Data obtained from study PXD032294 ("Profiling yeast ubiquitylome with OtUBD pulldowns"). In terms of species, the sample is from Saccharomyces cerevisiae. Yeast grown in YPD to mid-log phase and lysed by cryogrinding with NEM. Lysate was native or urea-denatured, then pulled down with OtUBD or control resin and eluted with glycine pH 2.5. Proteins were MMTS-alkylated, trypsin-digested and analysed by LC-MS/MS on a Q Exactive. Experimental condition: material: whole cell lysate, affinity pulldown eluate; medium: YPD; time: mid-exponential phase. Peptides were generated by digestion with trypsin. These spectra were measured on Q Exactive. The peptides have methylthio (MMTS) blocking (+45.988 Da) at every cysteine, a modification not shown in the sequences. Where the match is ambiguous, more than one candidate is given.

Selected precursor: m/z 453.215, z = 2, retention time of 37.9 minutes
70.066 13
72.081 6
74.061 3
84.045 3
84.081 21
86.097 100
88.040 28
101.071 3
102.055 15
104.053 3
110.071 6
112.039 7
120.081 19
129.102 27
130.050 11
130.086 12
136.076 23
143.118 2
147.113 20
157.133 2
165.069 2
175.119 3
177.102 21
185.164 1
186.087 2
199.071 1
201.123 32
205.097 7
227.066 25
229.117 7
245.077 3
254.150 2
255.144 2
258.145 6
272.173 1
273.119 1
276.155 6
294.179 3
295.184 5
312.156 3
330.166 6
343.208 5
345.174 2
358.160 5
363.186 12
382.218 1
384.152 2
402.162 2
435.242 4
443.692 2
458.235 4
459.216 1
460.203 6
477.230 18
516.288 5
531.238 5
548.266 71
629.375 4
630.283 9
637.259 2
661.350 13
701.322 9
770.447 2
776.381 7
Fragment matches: 147.11 (y1) | 276.16 (y2) | 363.19 (y3) | 477.23 (y4) | 548.27 (y5) | 661.35 (y6) | 776.38 (y7) | 130.05 (b1) | 245.08 (b2) | 358.16 (b3) | 129.10 (y1-H2O) | 130.09 (y1-NH3) | 258.15 (y2-H2O) | 345.17 (y3-H2O) | 459.22 (y4-H2O) | 460.20 (y4-NH3) | 531.24 (y5-NH3) | 227.07 (b2-H2O) | 102.06 (a1) | 330.17 (a3) | 186.09 (int AN) | 201.12 (int DL-CO) | 229.12 (int DL) | 273.12 (int ANS) | 402.16 (int ANSE) | 84.05 (E-H2O immonium) | 84.08 (K-NH3 immonium) | 86.10 (L/I immonium) | 88.04 (D immonium)
Proposed sequence: [Acetyl]-SDLANSEK, probability 99%
Mods: acetylation on the N-terminus | Elemental formula: C36H60N10O17 | Calculated monoisotopic mass: 904.4138 Da | Cleavages seen: 7 of 7 | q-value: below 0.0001 | Organism: Saccharomyces cerevisiae | Residues whose order the peaks leave open: none